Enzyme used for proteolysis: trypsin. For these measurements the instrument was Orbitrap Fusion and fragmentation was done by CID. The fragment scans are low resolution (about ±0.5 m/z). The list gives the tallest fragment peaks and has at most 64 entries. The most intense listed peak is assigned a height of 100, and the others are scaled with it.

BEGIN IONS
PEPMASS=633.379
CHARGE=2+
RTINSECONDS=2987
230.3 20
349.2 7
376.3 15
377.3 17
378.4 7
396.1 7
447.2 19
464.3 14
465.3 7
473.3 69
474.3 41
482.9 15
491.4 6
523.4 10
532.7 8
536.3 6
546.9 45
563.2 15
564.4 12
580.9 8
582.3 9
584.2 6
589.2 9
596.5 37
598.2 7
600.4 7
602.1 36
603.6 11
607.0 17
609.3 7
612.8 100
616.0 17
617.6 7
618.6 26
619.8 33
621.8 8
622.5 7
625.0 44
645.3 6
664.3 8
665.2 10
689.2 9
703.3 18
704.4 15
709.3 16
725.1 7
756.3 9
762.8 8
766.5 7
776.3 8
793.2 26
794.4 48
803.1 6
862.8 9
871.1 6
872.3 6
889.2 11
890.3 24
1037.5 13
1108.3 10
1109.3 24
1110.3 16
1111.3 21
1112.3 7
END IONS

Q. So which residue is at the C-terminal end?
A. Lysine, symbol K.

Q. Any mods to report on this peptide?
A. Yep: a TMT 6/10/11-plex tag on the N-terminus and a TMT 6/10/11-plex tag on K7.

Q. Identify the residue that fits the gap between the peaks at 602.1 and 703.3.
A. Delta = 101.2; match: threonine (T) (residue mass 101.0).

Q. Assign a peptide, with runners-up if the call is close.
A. [TMT6plex]-FSVTEPK[TMT6plex], almost certain

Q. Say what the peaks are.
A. 349.2 is a(1) | 376.3 is y(1) | 377.3 is b(1) | 464.3 is b(2) | 473.3 is y(2) | 563.2 is b(3) | 584.2 is y(3)-H2O | 602.1 is y(3) | 664.3 is b(4) | 703.3 is y(4) | 793.2 is b(5) | 889.2 is y(6) | 890.3 is b(6)

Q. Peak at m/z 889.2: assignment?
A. The peak at m/z 889.2 is the ion y(6), which here means the last 6 residues (SVTEPK), charge 1+.

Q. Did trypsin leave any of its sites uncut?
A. No missed sites.